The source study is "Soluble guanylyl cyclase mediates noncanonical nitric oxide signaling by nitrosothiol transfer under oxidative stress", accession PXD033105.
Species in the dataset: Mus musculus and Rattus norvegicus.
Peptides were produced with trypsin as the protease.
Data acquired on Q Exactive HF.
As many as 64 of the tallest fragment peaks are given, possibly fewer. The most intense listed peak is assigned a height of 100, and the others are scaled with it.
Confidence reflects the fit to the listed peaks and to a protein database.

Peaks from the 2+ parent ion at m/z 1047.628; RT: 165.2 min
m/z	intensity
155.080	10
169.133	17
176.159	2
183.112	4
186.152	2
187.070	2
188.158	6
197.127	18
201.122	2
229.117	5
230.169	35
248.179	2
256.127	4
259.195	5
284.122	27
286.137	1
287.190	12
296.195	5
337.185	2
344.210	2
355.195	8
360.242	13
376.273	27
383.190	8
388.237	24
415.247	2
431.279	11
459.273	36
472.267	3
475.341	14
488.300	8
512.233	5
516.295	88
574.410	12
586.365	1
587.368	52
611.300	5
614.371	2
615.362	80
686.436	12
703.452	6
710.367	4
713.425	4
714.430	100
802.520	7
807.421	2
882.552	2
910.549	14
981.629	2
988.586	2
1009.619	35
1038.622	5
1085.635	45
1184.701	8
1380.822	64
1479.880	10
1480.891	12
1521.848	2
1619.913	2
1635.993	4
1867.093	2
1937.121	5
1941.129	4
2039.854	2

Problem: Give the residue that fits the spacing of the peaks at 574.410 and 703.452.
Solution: For a gap of 129.042, the match is glutamate (E), with residue mass 129.043.

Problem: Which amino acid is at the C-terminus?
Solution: Lysine (K)

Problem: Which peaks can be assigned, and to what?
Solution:
  376.273 y1
  475.341 y2
  574.410 y3
  703.452 y4
  802.520 y5
  988.586 y7
  1085.635 y8
  1184.701 y9
  1380.822 y11
  1479.880 y12
  287.190 b1
  388.237 b2
  459.273 b3
  516.295 b4
  615.362 b5
  714.430 b6
  910.549 b8
  1009.619 b9
  1619.913 b15
  259.195 a1
  360.242 a2
  431.279 a3
  488.300 a4
  587.368 a5
  686.436 a6
  882.552 a8
  981.629 a9
  1038.622 parent-H2O++
  155.080 internal-PG
  169.133 internal-VP-CO
  187.070 internal-GE
  197.127 internal-VP
  201.122 internal-EV-CO
  229.117 internal-EV
  284.122 internal-PGE
  286.137 internal-GEV
  296.195 internal-VVP
  383.190 internal-VPGE
  512.233 internal-PGEVE
  611.300 internal-PGEVEV
  230.169 tag ion
  1480.891 y12 13C

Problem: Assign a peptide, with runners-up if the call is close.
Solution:
1. (tmt)-GTAGVVPVVPGEVEVVK(tmt) | 0.99